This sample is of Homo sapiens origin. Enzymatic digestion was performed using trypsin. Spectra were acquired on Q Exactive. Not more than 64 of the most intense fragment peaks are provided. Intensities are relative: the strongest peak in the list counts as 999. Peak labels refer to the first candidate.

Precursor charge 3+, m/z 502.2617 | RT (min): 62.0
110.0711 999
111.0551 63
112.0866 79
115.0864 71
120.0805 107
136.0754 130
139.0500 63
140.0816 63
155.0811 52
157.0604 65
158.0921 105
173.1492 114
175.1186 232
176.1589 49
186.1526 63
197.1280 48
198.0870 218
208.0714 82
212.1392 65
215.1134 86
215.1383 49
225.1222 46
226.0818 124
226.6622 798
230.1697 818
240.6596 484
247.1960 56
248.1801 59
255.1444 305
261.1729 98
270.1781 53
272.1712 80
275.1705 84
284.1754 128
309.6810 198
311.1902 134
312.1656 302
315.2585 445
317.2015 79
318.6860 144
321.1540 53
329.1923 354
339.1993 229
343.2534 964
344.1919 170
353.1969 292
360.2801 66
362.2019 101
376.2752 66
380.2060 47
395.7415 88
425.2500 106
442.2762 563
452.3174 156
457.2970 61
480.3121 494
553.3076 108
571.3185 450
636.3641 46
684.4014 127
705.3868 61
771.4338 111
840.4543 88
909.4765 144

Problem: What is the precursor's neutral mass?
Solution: Neutral mass: 1503.763 Da; formula: (m/z − 1.00728) × 3.

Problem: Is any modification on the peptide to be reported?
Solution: Modified: yes (a TMT 6/10/11-plex tag on the N-terminus and phosphorylation on S4).

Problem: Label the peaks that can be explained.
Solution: 175.1186 y1+ +R, 272.1712 y2+ +P, 329.1923 y3+ +G, 442.2762 y4+ +L, 571.3185 y5+ +E, 684.4014 y6+ +L, 771.4338 y7+ +S, 343.2534 b1+ +(+229.16)-L, 480.3121 b2+ +H, 240.6596 b2++, 284.1754 b3++ +S, 158.0921 y1-NH3+, 255.1444 y2-NH3+, 312.1656 y3-NH3+, 425.2500 y4-NH3+, 553.3076 y5-H2O+, 840.4543 y8-H3PO4+, 275.1705 b3-H2O++, 636.3641 b4-H3PO4+, 318.6860 b4-H3PO4++, 362.2019 b5-H3PO4++, 315.2585 a1+, 452.3174 a2+, 155.0811 internal GP, 110.0711 immonium H, 112.0866 immonium R-NH3, 230.1697 tag ion

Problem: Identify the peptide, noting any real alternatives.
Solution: (+229.16)-LHSS(+79.97)SLELGPR (90%); else (+229.16)-LHS(+79.97)SSLELGPR (10%)